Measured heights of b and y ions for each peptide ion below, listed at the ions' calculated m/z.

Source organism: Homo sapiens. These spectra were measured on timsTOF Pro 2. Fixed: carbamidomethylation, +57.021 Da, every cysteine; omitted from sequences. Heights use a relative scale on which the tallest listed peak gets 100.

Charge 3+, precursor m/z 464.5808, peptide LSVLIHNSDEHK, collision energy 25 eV
300.192 / 22% b3
413.214 / 54% y3
413.276 / 16% b4
433.691 / 67% y7^2+
490.233 / 58% y8^2+
528.241 / 28% y4
546.775 / 100% y9^2+
596.309 / 47% y10^2+
615.273 / 47% y5
639.826 / 48% y11^2+
729.316 / 35% y6
866.375 / 30% y7
979.459 / 41% y8
979.521 / 27% b9

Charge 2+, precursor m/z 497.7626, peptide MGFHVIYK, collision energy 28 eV
310.176 / 100% y2
473.197 / 36% b4
572.265 / 56% b5
659.388 / 49% y5
685.349 / 84% b6
806.456 / 83% y6
848.412 / 82% b7
863.477 / 62% y7

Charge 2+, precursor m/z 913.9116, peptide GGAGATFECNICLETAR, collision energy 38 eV
314.146 / 100% b5
347.204 / 77% y3
415.194 / 56% b6
476.246 / 27% y4
562.262 / 32% b7
589.330 / 60% y5
691.305 / 75% b8
749.361 / 62% y6
851.335 / 66% b9
976.488 / 59% y8
1078.462 / 45% b11
1136.519 / 45% y9
1265.561 / 28% y10
1351.577 / 14% b13
1412.630 / 45% y11
1513.677 / 42% y12
1652.704 / 79% b16

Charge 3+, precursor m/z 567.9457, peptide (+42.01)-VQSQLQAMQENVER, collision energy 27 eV
387.691 / 30% y6^2+
485.235 / 32% b4
488.729 / 35% y8^2+
517.273 / 100% y4
552.759 / 25% y9^2+
646.315 / 83% y5
716.846 / 32% y12^2+
774.374 / 86% y6
928.456 / 27% b8
1185.557 / 21% b10

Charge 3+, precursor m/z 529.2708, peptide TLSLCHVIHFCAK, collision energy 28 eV
378.181 / 18% y3
506.263 / 17% y8^2+
525.249 / 8% y4
586.279 / 28% y9^2+
642.821 / 31% y10^2+
662.308 / 21% y5
686.337 / 100% y11^2+
712.345 / 16% b6
742.879 / 48% y12^2+
775.392 / 24% y6
811.413 / 13% b7
874.460 / 27% y7
924.497 / 16% b8
1011.519 / 14% y8
1171.550 / 2% y9

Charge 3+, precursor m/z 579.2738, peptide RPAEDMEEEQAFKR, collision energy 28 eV
303.214 / 67% y2
350.658 / 68% b6^2+
389.714 / 100% y6^2+
450.282 / 48% y3
454.235 / 57% y7^2+
454.241 / 52% b4
479.700 / 53% b8^2+
521.319 / 41% y4
569.268 / 46% b5
608.251 / 61% b10^2+
641.790 / 49% y10^2+
643.770 / 48% b11^2+
649.378 / 68% y5
700.308 / 98% b6
778.421 / 32% y6
790.357 / 60% y13^2+
829.351 / 29% b7
958.393 / 50% b8
1087.436 / 29% b9
1286.532 / 19% b11